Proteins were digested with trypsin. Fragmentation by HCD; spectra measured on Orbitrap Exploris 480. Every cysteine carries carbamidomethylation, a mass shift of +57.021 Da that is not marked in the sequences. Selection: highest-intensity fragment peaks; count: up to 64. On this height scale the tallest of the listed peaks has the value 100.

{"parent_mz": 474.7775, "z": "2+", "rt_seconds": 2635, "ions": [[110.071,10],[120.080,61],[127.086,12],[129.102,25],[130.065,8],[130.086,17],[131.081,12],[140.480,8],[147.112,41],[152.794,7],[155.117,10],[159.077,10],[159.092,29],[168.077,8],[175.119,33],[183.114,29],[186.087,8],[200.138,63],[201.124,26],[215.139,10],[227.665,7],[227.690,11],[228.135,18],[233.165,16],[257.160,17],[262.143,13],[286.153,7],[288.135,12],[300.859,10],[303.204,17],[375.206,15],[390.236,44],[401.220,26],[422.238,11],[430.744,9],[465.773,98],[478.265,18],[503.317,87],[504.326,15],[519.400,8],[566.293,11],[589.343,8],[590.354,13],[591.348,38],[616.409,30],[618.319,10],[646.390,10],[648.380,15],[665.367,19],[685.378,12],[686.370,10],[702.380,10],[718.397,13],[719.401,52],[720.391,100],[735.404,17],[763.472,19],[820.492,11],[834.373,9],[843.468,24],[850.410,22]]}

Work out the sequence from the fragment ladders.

The precursor appears at m/z 474.7775 with charge 2+; its neutral mass is 947.540 Da.

y-ion ladder, read starting at the C-terminus, from H2O plus a proton (19.018):
y1 147.112: +128.094 = K
y ion 303.204: +156.092 = a gap that fits R, or G + V (order open)
y ion 390.236: +87.032 = S
y ion 503.317: +113.081 = L/I
y ion 616.409: +113.092 = L/I
y ion 763.472: +147.063 = F
y ion 820.492: +57.020 = G
Delta (MH+ - last y): 128.06 = Q

Putting the steps together: QGFLLS<156.092>K. This is not a full sequence. Mass does not tell L from I, so L stands for either.

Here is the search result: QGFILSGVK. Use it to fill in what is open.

156.092 Da is GV, whose residues add up to 156.090.
The whole peptide comes to 947.544 Da, against 947.540 measured.

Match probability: 99%
Annotation: 120.080 is F immonium | 129.102 is y1-H2O | 130.086 is y1-NH3 | 147.112 is y1 | 168.077 is b2-H2O | 186.087 is b2 | 303.204 is y3 | 390.236 is y4 | 465.773 is precursor-H2O(2+) | 503.317 is y5 | 616.409 is y6 | 685.378 is b7-H2O | 763.472 is y7 | 820.492 is y8